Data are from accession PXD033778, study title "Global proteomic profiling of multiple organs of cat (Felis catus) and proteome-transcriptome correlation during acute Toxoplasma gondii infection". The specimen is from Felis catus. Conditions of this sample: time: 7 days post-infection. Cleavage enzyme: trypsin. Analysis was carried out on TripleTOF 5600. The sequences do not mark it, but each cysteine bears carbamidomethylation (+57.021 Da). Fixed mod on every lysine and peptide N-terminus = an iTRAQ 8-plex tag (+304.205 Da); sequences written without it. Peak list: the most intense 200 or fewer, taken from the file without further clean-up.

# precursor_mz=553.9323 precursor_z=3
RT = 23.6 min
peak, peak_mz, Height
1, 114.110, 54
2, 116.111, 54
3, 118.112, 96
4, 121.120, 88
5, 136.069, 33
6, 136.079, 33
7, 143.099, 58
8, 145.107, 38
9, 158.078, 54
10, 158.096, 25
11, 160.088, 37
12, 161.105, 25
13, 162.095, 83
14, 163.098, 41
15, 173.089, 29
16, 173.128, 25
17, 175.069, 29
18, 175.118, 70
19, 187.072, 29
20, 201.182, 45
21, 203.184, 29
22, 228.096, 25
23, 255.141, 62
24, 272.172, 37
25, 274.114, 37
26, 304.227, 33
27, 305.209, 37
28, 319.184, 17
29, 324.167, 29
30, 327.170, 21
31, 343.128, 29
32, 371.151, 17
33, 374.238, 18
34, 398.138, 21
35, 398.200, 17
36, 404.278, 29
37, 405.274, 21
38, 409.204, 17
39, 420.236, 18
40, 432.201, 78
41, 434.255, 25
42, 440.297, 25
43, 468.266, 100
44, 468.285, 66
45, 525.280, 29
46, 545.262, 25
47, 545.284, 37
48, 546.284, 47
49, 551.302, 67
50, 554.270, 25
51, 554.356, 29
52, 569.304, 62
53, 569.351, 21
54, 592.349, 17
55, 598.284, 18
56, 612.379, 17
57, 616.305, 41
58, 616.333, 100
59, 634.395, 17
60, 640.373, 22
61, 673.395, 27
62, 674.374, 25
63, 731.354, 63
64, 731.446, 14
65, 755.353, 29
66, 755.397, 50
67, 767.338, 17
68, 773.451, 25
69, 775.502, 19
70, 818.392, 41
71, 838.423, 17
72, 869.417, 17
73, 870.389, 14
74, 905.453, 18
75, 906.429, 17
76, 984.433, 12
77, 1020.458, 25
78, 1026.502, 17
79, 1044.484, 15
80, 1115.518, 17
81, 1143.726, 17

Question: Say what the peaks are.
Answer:
mz,ion
175.12,y1 +R
272.17,y2 +P
432.20,y3 +C
545.28,y4 +L
616.33,y5 +A
731.35,y6 +D
818.39,y7 +S
1020.46,y9 +DS
468.29,b1 +Y
640.37,b3 +TA
755.40,b4 +D
1044.48,b7 +SSD
1115.52,b8 +A
158.10,y1-NH3
255.14,y2-NH3
551.30,b2-H2O
612.38,a3
114.11,reporter ion
116.11,reporter ion
118.11,reporter ion
121.12,reporter ion

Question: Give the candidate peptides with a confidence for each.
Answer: {"YTADSSDALCPR": 0.99}

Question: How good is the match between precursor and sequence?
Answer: Computed m/z 553.9365, giving -7.6 ppm error.

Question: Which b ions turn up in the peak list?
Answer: b1, b3, b4, b7 and b8.

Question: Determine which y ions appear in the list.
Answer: y1, y2, y3, y4, y5, y6, y7 and y9.

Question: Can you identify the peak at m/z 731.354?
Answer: It is y6 at m/z 731.354: the last 6 residues (DALCPR), charge 1+.